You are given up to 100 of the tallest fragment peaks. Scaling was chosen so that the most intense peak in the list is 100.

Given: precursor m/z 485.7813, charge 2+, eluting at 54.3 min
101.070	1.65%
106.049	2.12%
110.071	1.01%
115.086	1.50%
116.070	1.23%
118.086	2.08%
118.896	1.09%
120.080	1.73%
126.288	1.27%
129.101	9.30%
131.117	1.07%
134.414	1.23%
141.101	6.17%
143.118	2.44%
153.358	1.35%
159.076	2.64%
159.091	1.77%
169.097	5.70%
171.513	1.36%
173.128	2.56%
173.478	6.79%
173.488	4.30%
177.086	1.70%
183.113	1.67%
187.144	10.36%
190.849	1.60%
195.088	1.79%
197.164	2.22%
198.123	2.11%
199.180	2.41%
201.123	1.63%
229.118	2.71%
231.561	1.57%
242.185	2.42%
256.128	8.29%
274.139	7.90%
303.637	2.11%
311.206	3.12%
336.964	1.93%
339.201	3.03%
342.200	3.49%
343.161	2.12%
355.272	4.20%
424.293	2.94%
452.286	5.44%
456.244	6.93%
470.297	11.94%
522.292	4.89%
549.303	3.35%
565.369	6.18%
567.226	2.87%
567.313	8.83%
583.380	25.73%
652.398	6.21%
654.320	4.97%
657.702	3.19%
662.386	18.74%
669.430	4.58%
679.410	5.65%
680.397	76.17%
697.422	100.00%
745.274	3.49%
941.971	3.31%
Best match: KLLDLNPAS - confident, 99%
Elemental formula: C43H75N11O14
Monoisotopic mass: 969.5495 Da
Share of listed intensity explained: 68%
Cleavages seen: 7 of 8
Protein: Cell division cycle 7-related protein kinase (CDC7, O00311)
Protein's organism: Homo sapiens
Measured neutral mass: 969.548 Da
Order not fixed by the main ion series: K1-L2
Identified fragments: y1+ (106.05) | y2+ (177.09) | y3+ (274.14) | b2+ (242.19) | b3+ (355.27) | b4+ (470.30) | b5+ (583.38) | b6+ (697.42) | y2-H2O+ (159.08) | y3-H2O+ (256.13) | b4-H2O+ (452.29) | b5-H2O+ (565.37) | b6-H2O+ (679.41) | b6-NH3+ (680.40) | a6+ (669.43) | internal PA-CO (141.10) | internal PA (169.10) | internal LD-CO (201.12) | internal LD (229.12) | internal LLD (342.20) | internal DLN (343.16) | internal LDLN (456.24)

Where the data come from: Source species: Homo sapiens. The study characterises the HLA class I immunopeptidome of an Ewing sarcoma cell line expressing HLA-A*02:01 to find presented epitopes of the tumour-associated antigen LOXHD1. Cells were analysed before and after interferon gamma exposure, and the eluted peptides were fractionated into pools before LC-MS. Conditions of this sample: run type: fraction series; strain: SK-N-MC expressing HLA-A*02:01; material: cells; health: Ewing sarcoma; treatment: untreated; extract: HLA class I peptides (bb7.2 immunoprecipitation); fraction: 8. Protease: none. Instrument of acquisition: Orbitrap Fusion.